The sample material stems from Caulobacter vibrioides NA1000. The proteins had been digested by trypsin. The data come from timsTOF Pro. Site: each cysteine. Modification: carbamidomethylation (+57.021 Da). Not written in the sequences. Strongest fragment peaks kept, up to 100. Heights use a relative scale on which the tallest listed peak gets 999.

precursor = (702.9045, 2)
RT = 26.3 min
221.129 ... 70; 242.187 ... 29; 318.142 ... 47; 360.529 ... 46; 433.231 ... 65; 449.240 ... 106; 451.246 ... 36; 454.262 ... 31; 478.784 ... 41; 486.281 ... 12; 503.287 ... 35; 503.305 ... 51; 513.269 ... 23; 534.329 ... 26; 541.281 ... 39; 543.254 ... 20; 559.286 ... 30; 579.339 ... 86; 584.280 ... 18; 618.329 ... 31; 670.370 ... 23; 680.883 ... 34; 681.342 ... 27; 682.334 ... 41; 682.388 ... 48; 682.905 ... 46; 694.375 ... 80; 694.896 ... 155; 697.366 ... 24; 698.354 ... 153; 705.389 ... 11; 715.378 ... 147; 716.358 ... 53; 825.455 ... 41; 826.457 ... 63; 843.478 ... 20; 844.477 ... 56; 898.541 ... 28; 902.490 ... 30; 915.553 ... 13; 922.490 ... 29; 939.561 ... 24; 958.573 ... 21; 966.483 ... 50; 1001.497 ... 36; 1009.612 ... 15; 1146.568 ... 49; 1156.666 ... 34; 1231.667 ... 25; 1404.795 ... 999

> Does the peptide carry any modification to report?
No, nothing to report.

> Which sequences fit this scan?
TFSIIKPDATRR
ID confidence: 0.99

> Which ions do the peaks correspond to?
a2 221.129 | b3-H2O 318.142 | b4 449.240 | internal IKPD 454.262 | y8 2+ 478.784 | y4-NH3 486.281 | y4 503.305 | y5 618.329 | p-NH3 2+ 694.375 | y6-H2O 697.366 | y6-NH3 698.354 | y6 715.378 | y7-H2O 825.455 | y7-NH3 826.457 | y7 843.478 | b8 902.490 | y10 1156.666 | p 1404.795